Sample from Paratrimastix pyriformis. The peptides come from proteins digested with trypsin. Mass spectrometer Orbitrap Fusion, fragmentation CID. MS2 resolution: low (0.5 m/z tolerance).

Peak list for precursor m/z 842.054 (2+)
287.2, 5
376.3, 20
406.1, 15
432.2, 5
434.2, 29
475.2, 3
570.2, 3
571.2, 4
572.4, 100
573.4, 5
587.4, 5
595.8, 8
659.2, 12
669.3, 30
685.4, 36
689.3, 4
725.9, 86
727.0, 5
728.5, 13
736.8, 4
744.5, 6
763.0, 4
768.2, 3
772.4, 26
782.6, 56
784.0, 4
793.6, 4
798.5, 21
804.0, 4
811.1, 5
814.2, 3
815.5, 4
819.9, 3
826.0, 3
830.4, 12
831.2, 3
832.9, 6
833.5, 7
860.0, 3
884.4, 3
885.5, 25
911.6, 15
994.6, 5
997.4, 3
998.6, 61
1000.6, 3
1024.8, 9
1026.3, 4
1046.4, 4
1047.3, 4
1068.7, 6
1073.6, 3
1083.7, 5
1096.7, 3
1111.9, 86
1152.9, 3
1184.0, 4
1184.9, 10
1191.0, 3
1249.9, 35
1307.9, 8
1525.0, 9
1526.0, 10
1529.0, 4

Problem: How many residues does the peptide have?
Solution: 11 residues in total.

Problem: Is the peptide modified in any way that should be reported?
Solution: Yes; a TMT 6/10/11-plex tag on the N-terminus and a TMT 6/10/11-plex tag on K11.

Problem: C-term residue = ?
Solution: Lysine, i.e. K.

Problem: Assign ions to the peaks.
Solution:
b1 287.2
y1 376.3
a2 406.1
b2 434.2
y2 475.2
y3 572.4
y3 iso1 573.4
b4 659.2
y4 685.4
a5 744.5
b5 772.4
y5 798.5
b6 885.5
y6 911.6
b7 998.6
y7 1024.8
a8 1083.7
b8 1111.9
y8 1152.9
y9 1249.9
b10 1307.9

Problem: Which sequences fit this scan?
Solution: (tmt)-GFPQLLLLPVK(tmt) (0.99)

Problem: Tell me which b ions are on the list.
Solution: b1, b2, b4, b5, b6, b7, b8 and b10.

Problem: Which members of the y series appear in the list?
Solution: y1, y2, y3, y4, y5, y6, y7, y8 and y9.

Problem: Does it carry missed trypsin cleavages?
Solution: None were missed.

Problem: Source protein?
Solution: F-box domain-containing protein (PAPYR_180, A0ABQ8UV29), residues 1472 to 1482.